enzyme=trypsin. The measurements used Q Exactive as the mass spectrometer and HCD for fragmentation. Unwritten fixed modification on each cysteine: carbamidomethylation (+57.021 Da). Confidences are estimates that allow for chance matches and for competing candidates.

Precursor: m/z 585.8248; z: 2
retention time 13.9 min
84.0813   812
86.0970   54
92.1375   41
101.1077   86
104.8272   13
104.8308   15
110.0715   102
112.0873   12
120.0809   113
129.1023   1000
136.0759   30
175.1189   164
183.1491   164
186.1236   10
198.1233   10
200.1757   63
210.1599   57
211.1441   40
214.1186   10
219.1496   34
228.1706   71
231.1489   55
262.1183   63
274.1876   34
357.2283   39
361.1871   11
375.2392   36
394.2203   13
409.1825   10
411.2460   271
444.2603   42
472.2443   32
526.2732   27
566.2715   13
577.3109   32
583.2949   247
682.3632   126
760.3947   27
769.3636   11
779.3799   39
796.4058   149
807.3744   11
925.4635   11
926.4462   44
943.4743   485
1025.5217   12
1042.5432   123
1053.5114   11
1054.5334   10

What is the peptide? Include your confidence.
KVFNVGDHVR (confidence 0.99)

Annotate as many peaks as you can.
mz,ion
175.1189,y1
274.1876,y2
411.2460,y3
526.2732,y4
583.2949,y5
682.3632,y6
796.4058,y7
943.4743,y8
472.2443,y8^2
1042.5432,y9
228.1706,b2
375.2392,b3
760.3947,b7
394.2203,y3-NH3
566.2715,y5-NH3
779.3799,y7-NH3
925.4635,y8-H2O
926.4462,y8-NH3
1025.5217,y9-NH3
210.1599,b2-H2O
211.1441,b2-NH3
357.2283,b3-H2O
101.1077,a1
200.1757,a2
577.3109,precursor-NH3^2
186.1236,NV-CO internal
214.1186,NV internal
262.1183,FN internal
361.1871,VFN internal
409.1825,VGDH internal
84.0813,K-NH3 immonium
110.0715,H immonium
112.0873,R-NH3 immonium
120.0809,F immonium

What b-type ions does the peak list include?
b2, b3 and b7.

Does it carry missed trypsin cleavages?
Count: 1. Location: after K1.

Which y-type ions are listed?
y1, y2, y3, y4, y5, y6, y7, y8 and y9.

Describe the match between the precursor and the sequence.
Using the theoretical m/z of 585.8225, one obtains an error of +3.8 ppm.